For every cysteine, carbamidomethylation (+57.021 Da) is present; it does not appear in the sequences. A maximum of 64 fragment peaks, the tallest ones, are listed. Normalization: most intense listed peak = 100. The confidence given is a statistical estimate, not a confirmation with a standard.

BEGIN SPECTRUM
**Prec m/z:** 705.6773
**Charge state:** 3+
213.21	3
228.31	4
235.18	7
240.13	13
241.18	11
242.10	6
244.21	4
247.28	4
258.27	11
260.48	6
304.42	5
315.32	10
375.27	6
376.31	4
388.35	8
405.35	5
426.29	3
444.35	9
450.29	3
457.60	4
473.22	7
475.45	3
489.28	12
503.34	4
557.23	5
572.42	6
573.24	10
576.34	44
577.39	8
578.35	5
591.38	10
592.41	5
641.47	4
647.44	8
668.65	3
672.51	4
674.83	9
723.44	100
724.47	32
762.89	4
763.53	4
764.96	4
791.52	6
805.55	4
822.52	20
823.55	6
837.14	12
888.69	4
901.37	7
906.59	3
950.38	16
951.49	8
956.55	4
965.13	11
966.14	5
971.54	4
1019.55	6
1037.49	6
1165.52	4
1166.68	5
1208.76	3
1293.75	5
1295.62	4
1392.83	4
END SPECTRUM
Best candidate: SVQEFLSDMKQVFSNAER, 99%
Mods: none
Chemical formula: C91H143N25O31S
Calculated monoisotopic mass: 2114.0103 Da
Mass error: -0.1 ppm
Protein match: Tyrosine-protein kinase BAZ1B (BAZ1B, A0A8V1AMK9)
Measured neutral mass: 2114.010 Da
Residues whose order the peaks leave open: S1-V2, L6-S7, D8-M9, A16-R18
Marked peaks: b3 at 315.32, y3 at 375.27, b4-H2O at 426.29, b4 at 444.35, y4 at 489.28, y5 at 576.34, y5 isotope at 577.39, b5 at 591.38, b5 isotope at 592.41, b11++ at 647.44, y6 at 723.44, y6 isotope at 724.47, y13++ at 762.89, b7 at 791.52, y7 at 822.52, y7 isotope at 823.55, y8 at 950.38, y8 isotope at 951.49, y16++ at 965.13, b9-H2O at 1019.55, b9 at 1037.49, b10 at 1165.52, b11 at 1293.75, b12 at 1392.83

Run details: The sample is from Gallus gallus. Enzyme used for proteolysis: trypsin. The mass spectrometer was LTQ Orbitrap Velos. Expect fragment mass errors of up to 0.5 m/z.